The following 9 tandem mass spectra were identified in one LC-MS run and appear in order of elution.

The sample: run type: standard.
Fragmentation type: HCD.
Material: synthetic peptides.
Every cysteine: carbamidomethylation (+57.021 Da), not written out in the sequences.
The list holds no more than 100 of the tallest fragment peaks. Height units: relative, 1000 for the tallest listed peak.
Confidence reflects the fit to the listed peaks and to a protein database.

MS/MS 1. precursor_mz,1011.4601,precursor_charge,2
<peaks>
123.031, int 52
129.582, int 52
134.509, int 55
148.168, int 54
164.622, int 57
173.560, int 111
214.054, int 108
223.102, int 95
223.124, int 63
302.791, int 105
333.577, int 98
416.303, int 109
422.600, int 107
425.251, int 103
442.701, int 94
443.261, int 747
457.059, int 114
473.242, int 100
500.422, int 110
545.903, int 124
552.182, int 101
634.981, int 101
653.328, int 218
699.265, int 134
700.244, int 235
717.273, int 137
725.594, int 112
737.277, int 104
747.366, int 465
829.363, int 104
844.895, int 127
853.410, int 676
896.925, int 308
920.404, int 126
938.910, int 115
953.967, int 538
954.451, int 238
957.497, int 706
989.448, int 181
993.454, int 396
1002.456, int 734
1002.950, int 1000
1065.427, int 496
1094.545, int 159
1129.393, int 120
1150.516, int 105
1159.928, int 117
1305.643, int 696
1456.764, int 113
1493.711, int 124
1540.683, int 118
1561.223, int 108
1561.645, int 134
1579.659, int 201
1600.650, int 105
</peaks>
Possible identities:
1. DNSPDSTPNHPSQTTPAQK | fairly confident, 90%
PTMs: none; Order not fixed by the main ion series: P4-D5, S6-T7, P8-N9, P11-T15, P16-K19
Fragment ions: y4-H2O (425.251), y4 (443.261), y12^2 (653.328), b7-H2O (699.265), b7-NH3 (700.244), b7 (717.273), y14^2 (747.366), y16-NH3^2 (844.895), y16^2 (853.410), y17^2 (896.925), y18^2 (953.967), y9 (957.497), parent-H2O^2 (1002.456), parent-NH3^2 (1002.950), b10 (1065.427), y10 (1094.545), y12 (1305.643), y14 (1493.711), b15-H2O (1561.645), b15 (1579.659)

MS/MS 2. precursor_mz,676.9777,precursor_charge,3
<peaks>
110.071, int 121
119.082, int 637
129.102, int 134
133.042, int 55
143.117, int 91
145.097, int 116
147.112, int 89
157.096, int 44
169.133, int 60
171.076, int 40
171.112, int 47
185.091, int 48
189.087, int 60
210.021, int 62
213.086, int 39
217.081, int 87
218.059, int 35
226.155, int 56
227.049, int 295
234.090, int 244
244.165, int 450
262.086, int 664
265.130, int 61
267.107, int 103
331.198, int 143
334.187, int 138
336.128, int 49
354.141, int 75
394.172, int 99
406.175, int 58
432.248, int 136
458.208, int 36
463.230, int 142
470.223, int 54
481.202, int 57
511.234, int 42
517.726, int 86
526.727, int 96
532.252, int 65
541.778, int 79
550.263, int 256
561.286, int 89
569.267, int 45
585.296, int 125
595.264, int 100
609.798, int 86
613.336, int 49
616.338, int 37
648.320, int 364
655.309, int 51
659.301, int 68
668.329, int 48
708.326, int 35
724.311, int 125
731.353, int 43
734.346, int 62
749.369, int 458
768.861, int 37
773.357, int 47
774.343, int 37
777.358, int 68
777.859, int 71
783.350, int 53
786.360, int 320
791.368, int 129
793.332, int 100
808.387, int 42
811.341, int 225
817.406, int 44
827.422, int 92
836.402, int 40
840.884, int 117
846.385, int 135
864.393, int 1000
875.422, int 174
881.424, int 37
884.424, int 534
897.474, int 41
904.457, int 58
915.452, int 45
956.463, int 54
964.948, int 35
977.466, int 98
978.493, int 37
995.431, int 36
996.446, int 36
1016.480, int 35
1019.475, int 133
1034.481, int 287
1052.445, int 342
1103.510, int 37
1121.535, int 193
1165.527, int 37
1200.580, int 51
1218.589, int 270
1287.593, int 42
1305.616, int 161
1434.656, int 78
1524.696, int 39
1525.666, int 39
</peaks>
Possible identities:
1. TCPVHESPSGIDTSETSPK | confident, 99%
PTMs: only the fixed ones; Order not fixed by the main ion series: T1-C2, P3-V4
Fragment ions: H immonium (110.071), y1-H2O (129.102), C(cam) immonium (133.042), GI-CO internal (143.117), y1 (147.112), y3-H2O^2 (157.096), TS-H2O internal (171.076), GI internal (171.112), SP internal (185.091), TS internal (189.087), ES internal (217.081), y2-H2O (226.155), a2 (234.090), y2 (244.165), b2 (262.086), HE internal (267.107), y3 (331.198), PVH internal (334.187), HES-H2O internal (336.128), HES internal (354.141), b7^2 (406.175), y4 (432.248), b4 (458.208), PVHE internal (463.230), PSGID internal (470.223), b10-H2O^2 (517.726), b10^2 (526.727), PVHES internal (550.263), y5 (561.286), b5 (595.264), y12^2 (609.798), y6 (648.320), b6 (724.311), y7-H2O (731.353), y7 (749.369), y15-H2O^2 (777.358), y15-NH3^2 (777.859), a7 (783.350), y15^2 (786.360), b7-H2O (793.332), b7 (811.341), y8-H2O (846.385), y8 (864.393), y17-H2O^2 (875.422), y17^2 (884.424), y9 (977.466), b9 (995.431), y10-H2O (1016.480), b10 (1052.445), y11-H2O (1103.510), y11 (1121.535), b11 (1165.527), y12-H2O (1200.580), y12 (1218.589), y13-H2O (1287.593), y13 (1305.616), y14 (1434.656)

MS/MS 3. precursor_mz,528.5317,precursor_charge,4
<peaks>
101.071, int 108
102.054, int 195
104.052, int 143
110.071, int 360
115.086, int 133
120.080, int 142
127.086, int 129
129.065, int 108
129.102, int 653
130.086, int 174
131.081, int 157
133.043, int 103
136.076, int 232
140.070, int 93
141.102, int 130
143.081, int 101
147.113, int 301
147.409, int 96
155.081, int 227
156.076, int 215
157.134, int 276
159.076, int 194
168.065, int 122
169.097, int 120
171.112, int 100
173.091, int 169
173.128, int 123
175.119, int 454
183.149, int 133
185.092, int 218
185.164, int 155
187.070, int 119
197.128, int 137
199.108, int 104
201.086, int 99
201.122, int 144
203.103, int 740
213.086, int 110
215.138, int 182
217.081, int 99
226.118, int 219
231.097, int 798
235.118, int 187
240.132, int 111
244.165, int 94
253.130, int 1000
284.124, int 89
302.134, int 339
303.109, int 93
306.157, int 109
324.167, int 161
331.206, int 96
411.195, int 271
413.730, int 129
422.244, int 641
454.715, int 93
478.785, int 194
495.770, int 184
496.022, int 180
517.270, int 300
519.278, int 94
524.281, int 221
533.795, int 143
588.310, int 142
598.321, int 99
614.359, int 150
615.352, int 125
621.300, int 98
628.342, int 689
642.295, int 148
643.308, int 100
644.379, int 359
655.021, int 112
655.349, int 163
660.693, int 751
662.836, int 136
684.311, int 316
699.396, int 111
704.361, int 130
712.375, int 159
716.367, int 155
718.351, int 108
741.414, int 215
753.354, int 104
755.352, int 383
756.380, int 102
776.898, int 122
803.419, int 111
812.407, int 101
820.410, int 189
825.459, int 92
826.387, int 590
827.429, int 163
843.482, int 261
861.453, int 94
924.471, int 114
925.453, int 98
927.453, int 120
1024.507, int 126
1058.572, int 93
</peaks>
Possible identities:
1. MPGERPTDATVIPSAKRER | fairly confident, 90%
PTMs: none; Order not fixed by the main ion series: G3-D8, A9-V11, P13-E18
Fragment ions: E immonium (102.054), M immonium (104.052), y1 (175.119), y7-NH3^2 (413.730), y7^2 (422.244), y8^2 (478.785), y18^4 (495.770), y18^4+i (496.022), y11^2 (614.359), y17^3 (628.342), y18^3 (660.693), b14-NH3^2 (718.351), y7 (843.482)

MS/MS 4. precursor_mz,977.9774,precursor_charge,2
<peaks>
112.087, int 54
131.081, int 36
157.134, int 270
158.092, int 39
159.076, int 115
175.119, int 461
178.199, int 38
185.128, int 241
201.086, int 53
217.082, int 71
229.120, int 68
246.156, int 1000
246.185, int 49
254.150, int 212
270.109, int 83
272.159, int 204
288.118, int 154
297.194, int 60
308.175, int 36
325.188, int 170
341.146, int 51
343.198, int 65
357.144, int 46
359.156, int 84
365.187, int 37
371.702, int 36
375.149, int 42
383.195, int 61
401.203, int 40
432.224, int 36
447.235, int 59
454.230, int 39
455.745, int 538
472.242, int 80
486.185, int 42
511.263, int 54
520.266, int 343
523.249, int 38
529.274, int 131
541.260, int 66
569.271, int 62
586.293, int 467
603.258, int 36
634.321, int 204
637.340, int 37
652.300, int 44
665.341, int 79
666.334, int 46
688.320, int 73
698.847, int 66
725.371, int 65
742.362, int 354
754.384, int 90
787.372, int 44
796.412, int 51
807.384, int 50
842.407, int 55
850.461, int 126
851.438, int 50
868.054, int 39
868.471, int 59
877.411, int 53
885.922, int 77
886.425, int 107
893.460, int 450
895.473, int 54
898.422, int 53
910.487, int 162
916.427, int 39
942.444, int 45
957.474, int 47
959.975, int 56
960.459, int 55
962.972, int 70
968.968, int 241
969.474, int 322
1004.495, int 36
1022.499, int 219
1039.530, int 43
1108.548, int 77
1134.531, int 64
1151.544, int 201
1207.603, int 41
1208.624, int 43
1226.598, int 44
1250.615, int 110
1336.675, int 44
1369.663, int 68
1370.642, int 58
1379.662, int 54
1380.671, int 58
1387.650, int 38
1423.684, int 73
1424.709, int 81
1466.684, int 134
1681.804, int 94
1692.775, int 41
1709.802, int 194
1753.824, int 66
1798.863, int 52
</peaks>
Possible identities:
1. ALSAESEVEEPARGPGEAR | confident, 99%
PTMs: none; Order not fixed by the main ion series: P11-R13, G16-E17
Fragment ions: R-NH3 immonium (112.087), SA-CO internal (131.081), a2 (157.134), y1-NH3 (158.092), SA internal (159.076), y1 (175.119), b2 (185.128), AE internal (201.086), ES internal (217.082), EV internal (229.120), y2 (246.156), b3-H2O (254.150), SAE-H2O internal (270.109), b3 (272.159), SAE internal (288.118), b4-H2O (325.188), GPGE internal (341.146), b4 (343.198), SAES internal (375.149), LSAE internal (401.203), y4 (432.224), y9-NH3^2 (447.235), b5-H2O (454.230), y9^2 (455.745), b5 (472.242), y5-H2O (511.263), y10^2 (520.266), y5 (529.274), b6-H2O (541.260), y6-NH3 (569.271), y6 (586.293), y12^2 (634.321), b7 (688.320), y13^2 (698.847), y7-NH3 (725.371), y14^2 (742.362), b8 (787.372), y8-NH3 (796.412), y16^2 (842.407), y17-NH3^2 (877.411), y17^2 (885.922), y17^2+i (886.425), y9-NH3 (893.460), b9-H2O (898.422), y9 (910.487), b9 (916.427), y18^2 (942.444), parent-H2O^2 (968.968), parent-NH3^2 (969.474), y10-NH3 (1022.499), y10 (1039.530), y11-NH3 (1151.544), y12-NH3 (1250.615), b13 (1369.663), y13-NH3 (1379.662), y13-NH3+i (1380.671), y14-NH3 (1466.684), a17 (1681.804), b17-NH3 (1692.775), b17 (1709.802), y17-NH3 (1753.824)

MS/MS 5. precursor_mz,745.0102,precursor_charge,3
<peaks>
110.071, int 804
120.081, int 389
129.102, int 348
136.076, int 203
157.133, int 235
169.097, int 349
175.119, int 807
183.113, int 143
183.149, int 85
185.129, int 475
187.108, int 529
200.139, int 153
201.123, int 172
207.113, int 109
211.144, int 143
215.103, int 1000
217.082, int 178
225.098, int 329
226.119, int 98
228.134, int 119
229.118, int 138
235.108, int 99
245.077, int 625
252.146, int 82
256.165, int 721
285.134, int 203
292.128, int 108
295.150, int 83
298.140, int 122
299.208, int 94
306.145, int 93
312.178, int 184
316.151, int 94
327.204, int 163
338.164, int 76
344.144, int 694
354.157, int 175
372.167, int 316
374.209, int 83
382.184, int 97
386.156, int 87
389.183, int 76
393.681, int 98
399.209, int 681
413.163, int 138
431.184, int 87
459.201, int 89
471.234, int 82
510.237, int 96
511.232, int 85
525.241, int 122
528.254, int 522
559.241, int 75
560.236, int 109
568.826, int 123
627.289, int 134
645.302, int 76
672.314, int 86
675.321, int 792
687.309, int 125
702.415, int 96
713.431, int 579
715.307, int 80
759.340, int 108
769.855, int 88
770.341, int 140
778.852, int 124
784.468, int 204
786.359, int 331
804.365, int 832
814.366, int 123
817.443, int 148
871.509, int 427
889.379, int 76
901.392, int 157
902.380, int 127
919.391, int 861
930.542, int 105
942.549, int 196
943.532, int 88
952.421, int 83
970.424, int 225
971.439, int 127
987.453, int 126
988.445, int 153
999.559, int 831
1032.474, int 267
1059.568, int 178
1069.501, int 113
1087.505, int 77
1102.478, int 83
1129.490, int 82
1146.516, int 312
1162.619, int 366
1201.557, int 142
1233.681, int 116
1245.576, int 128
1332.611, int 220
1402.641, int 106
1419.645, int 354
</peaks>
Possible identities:
1. VDEVSFHSSVNLDEFESHR | confident, 99%
PTMs: none; Order not fixed by the main ion series: V1-D2, V4-F6
Fragment ions: H immonium (110.071), F immonium (120.081), y1 (175.119), a2 (187.108), NL-CO internal (200.139), EV-CO internal (201.123), SF-CO internal (207.113), b2 (215.103), ES internal (217.082), HS internal (225.098), NL internal (228.134), EV internal (229.118), SF internal (235.108), DE internal (245.077), FH internal (285.134), y2-NH3 (295.150), y2 (312.178), a3 (316.151), VNL internal (327.204), y5^2 (338.164), b3 (344.144), SFH-H2O internal (354.157), SFH internal (372.167), y3-NH3 (382.184), y6-H2O^2 (393.681), y3 (399.209), SFHS internal (459.201), VSFH internal (471.234), y4-H2O (510.237), y4-NH3 (511.232), y4 (528.254), y5 (675.321), y13-H2O^2 (769.855), y13-NH3^2 (770.341), y13^2 (778.852), y6-H2O (786.359), y6 (804.365), b7 (814.366), y7 (919.391), b17-H2O^2 (952.421), b9-H2O (970.424), b9 (988.445), y8 (1032.474), b10-H2O (1069.501), b10 (1087.505), y9-NH3 (1129.490), y9 (1146.516), b11 (1201.557), y10 (1245.576), y11 (1332.611), y12 (1419.645)

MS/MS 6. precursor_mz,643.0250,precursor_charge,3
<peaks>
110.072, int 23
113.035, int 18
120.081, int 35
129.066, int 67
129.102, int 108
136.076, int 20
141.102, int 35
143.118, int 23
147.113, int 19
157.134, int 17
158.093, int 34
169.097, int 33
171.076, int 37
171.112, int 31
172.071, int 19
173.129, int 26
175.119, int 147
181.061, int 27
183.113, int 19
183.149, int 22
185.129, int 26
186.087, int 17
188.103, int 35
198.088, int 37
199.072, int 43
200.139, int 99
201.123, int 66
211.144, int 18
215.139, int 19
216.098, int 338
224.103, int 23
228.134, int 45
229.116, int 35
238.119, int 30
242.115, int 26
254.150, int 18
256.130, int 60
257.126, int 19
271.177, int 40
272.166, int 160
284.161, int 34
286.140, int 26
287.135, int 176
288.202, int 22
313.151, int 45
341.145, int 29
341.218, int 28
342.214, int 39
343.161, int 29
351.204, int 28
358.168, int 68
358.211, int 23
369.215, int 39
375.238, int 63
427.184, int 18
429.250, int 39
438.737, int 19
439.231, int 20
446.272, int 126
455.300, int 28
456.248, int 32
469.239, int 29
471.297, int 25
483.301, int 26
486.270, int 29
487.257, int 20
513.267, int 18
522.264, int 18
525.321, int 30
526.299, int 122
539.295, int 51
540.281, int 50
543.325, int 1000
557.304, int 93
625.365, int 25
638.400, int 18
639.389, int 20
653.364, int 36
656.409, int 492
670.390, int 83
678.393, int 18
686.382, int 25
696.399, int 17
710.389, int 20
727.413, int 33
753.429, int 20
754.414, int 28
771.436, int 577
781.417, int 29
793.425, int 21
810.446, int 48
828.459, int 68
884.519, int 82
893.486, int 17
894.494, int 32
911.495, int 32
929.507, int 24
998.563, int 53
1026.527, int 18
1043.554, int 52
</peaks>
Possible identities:
1. TNAAKALGTTNIDLPASLR | confident, 99%
PTMs: none; Order not fixed by the main ion series: T1-N2
Fragment ions: PA-CO internal (141.102), LG-CO internal (143.118), AL-CO internal (157.134), y1-NH3 (158.093), PA internal (169.097), LG internal (171.112), SL-CO internal (173.129), y1 (175.119), SL-H2O internal (183.113), LP-CO internal (183.149), AL internal (185.129), NA internal (186.087), a2 (188.103), b2-H2O (198.088), b2-NH3 (199.072), AK internal (200.139), SL internal (201.123), LP internal (211.144), b2 (216.098), NI internal (228.134), ID internal (229.116), PAS-H2O internal (238.119), PAS internal (256.130), NAA internal (257.126), y2-NH3 (271.177), y5^2 (272.166), b3 (287.135), y2 (288.202), b4-NH3 (341.145), AAKA internal (342.214), NID internal (343.161), b4 (358.168), y3-NH3 (358.211), LPAS internal (369.215), y3 (375.238), y4-NH3 (429.250), y4 (446.272), b10-H2O^2 (456.248), b5-NH3 (469.239), b5 (486.270), b11-H2O^2 (513.267), y5-NH3 (526.299), b6-H2O (539.295), b6-NH3 (540.281), y5 (543.325), b6 (557.304), y6-H2O (638.400), b7-NH3 (653.364), y6 (656.409), b7 (670.390), b8-NH3 (710.389), b8 (727.413), y7-H2O (753.429), y7-NH3 (754.414), y7 (771.436), b9-H2O (810.446), b9 (828.459), y8 (884.519), b10-H2O (911.495), b10 (929.507), y9 (998.563), b11-NH3 (1026.527), b11 (1043.554)

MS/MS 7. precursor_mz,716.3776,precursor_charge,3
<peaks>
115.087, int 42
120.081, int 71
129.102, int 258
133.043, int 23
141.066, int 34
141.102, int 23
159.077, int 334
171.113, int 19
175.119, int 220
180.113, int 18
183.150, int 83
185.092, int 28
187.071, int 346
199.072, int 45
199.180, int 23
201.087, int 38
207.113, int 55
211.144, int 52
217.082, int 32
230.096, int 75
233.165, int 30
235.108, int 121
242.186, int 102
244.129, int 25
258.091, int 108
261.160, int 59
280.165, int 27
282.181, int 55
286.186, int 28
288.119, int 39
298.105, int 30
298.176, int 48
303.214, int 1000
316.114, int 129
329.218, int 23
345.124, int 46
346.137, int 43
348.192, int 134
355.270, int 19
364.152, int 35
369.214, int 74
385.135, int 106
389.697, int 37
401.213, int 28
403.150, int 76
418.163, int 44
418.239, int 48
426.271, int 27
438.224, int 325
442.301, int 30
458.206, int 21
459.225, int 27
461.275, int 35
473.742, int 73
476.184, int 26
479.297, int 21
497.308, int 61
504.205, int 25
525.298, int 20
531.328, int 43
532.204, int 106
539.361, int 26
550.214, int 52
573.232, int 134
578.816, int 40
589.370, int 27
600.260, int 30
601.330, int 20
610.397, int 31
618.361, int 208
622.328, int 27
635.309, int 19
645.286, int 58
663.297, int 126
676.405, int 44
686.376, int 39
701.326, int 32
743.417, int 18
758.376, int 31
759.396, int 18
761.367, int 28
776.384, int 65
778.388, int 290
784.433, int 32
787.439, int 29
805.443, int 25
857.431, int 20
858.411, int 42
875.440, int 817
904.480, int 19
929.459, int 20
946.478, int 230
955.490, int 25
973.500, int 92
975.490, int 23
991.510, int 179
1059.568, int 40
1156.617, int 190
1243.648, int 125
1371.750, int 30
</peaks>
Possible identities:
1. DAESFLLKSPIAPCSLDKR | confident, 99%
PTMs: only the fixed ones; Order not fixed by the main ion series: D1-A2
Fragment ions: F immonium (120.081), C(cam) immonium (133.043), a2 (159.077), y1 (175.119), PI-CO internal (183.150), SP internal (185.092), b2 (187.071), ES-H2O internal (199.072), AE internal (201.087), SF-CO internal (207.113), PI internal (211.144), ES internal (217.082), PC-CO internal (230.096), FL-CO internal (233.165), SF internal (235.108), LK internal (242.186), DK internal (244.129), PC internal (258.091), FL internal (261.160), SPI-H2O internal (280.165), PIA internal (282.181), y2-NH3 (286.186), a3 (288.119), b3-H2O (298.105), SPI internal (298.176), y2 (303.214), b3 (316.114), LKS internal (329.218), PCS internal (345.124), ESF-H2O internal (346.137), SFL internal (348.192), LLK internal (355.270), ESF internal (364.152), SPIA internal (369.214), b4-H2O (385.135), y6^2 (389.697), y3-NH3 (401.213), b4 (403.150), y3 (418.239), LKSP internal (426.271), y7^2 (438.224), LLKS internal (442.301), PCSL internal (458.206), SFLL internal (461.275), y8^2 (473.742), CSLD internal (476.184), y4 (531.328), b5-H2O (532.204), b5 (550.214), PCSLD internal (573.232), y10^2 (578.816), b11^2 (601.330), y5 (618.361), y11^2 (622.328), a6 (635.309), b6-H2O (645.286), b6 (663.297), y12^2 (686.376), PCSLDK internal (701.326), b7-H2O (758.376), y6-NH3 (761.367), b7 (776.384), y6 (778.388), y7-H2O (857.431), y7-NH3 (858.411), y7 (875.440), b8 (904.480), y8-NH3 (929.459), y8 (946.478), b9-H2O (973.500), b9 (991.510), y9 (1059.568), y10 (1156.617), y11 (1243.648), y12 (1371.750)

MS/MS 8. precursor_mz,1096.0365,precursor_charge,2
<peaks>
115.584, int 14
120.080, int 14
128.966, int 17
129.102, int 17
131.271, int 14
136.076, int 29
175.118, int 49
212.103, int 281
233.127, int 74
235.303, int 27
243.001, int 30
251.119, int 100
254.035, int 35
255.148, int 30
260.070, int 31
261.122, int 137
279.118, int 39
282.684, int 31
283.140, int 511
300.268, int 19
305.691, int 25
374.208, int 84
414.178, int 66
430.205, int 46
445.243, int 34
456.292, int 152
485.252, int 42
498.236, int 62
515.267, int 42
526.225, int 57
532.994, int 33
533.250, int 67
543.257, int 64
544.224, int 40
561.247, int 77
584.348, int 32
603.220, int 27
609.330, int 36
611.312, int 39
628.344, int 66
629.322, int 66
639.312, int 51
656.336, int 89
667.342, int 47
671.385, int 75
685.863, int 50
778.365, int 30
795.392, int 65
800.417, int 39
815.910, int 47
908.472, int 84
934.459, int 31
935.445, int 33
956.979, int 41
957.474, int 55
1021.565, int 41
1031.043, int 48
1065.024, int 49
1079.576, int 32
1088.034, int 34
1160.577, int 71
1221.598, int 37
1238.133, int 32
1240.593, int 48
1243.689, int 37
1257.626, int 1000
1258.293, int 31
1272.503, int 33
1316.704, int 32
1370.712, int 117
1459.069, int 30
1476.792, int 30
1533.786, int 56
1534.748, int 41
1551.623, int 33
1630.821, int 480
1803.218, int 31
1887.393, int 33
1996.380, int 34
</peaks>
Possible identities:
1. MFPNAPYLPSCLESQPAIR | confident, 99%
PTMs: only the fixed ones; Order not fixed by the main ion series: M1-F2, N4-A5, S10-L12, P16-I18
Fragment ions: F immonium (120.080), Y immonium (136.076), y1 (175.118), PN internal (212.103), PY-CO internal (233.127), a2 (251.119), PY internal (261.122), b2 (279.118), PNA internal (283.140), PYL internal (374.208), APYL internal (445.243), y4 (456.292), a5 (533.250), PNAPY internal (543.257), b5-NH3 (544.224), b5 (561.247), y5 (584.348), y11^2 (629.322), PNAPYL internal (656.336), y6 (671.385), y12^2 (685.863), y7 (800.417), y14^2 (815.910), y16^2 (908.472), b8 (934.459), y17^2 (956.979), y17^2+i (957.474), y10 (1160.577), y11-NH3 (1240.593), y11 (1257.626), y12 (1370.712), y13 (1533.786), y14 (1630.821)

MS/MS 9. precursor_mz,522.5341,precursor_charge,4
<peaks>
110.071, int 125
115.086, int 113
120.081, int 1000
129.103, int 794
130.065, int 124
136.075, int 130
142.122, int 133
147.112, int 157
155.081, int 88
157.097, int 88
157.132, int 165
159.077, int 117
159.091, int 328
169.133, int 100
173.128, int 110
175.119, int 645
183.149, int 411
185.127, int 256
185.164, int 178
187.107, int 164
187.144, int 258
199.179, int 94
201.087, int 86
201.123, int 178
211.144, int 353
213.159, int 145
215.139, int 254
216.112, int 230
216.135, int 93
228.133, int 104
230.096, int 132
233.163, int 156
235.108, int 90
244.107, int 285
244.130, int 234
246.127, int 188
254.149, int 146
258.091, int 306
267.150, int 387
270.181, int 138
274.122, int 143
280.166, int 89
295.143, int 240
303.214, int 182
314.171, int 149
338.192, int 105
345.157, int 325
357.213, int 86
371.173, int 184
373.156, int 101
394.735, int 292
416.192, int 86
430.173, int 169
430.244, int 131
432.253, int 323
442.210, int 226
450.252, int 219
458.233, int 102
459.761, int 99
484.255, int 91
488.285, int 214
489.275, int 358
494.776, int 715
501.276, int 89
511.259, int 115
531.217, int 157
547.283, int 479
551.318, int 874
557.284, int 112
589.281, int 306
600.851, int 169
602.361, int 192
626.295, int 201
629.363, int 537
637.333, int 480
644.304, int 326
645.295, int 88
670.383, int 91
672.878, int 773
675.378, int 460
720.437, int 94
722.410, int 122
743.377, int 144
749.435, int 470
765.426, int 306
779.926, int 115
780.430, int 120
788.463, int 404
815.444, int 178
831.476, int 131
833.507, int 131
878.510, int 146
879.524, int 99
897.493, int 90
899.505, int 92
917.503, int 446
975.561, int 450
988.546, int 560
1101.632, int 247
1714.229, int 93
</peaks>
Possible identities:
1. LTGWADVSGVLAELKDEKR | confident, 99%
PTMs: none; Order not fixed by the main ion series: L1-T2, G3-W4
Fragment ions: GV-CO internal (129.103), GV internal (157.097), LA-CO internal (157.132), TG internal (159.077), W immonium (159.091), y1 (175.119), LA internal (185.127), VL-CO internal (185.164), VS internal (187.107), a2 (187.144), AE internal (201.087), VL internal (213.159), b2 (215.139), GW-CO internal (216.112), KD-CO internal (216.135), GW internal (244.107), KD internal (244.130), b3-H2O (254.149), GVL internal (270.181), y2 (303.214), LAE internal (314.171), y5^2 (338.192), TGW internal (345.157), LKD internal (357.213), y6^2 (394.735), TGWA internal (416.192), GWAD internal (430.173), y3 (432.253), y7-H2O^2 (450.252), y8^2 (494.776), y4 (547.283), y9^2 (551.318), y10^2 (600.851), b6-H2O (626.295), y11^2 (629.363), b6 (644.304), y12^2 (672.878), y5 (675.378), y13^2 (722.410), b7 (743.377), y14^2 (779.926), y14^2+i (780.430), y6 (788.463), y15^2 (815.444), y7 (917.503), y8 (988.546), y9 (1101.632)